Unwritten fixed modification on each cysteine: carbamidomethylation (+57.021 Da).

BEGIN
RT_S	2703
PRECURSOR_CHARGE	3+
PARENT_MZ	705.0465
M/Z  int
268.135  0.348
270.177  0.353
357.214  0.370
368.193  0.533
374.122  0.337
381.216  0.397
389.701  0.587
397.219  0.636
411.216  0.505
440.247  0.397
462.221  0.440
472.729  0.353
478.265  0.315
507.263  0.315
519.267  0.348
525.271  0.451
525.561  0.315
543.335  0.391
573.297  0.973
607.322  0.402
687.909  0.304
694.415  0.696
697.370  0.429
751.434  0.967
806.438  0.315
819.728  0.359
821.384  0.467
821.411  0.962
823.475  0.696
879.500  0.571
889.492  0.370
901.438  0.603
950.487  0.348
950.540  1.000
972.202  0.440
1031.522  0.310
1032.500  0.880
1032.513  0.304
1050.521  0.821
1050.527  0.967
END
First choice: AGLVHEDVQTIAGAGLSLYAK (90%)
Modifications: none; Formula: C94H153N25O30; Theoretical neutral mass: 2112.1215 Da; Explained intensity: 39%; Bonds covered: 8 of 20; Protein: Phosphogluconate dehydratase (edd, A0A0H3CB86); Location: 365-385
Matched peaks: 950.540 -> y10, 573.297 -> b11-H2O++, 751.434 -> y7, 821.411 -> b8, 1050.521 -> b10, 694.415 -> y6, 879.500 -> y9, 411.216 -> b8++, 607.322 -> b6, 381.216 -> y3, 440.247 -> y9++, 1032.513 -> b10-H2O

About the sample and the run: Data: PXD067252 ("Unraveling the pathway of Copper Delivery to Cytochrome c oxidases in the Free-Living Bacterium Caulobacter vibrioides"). The sample under study is from Caulobacter vibrioides NA1000. Digestion of the proteins employed trypsin. Instrument of acquisition: timsTOF Pro.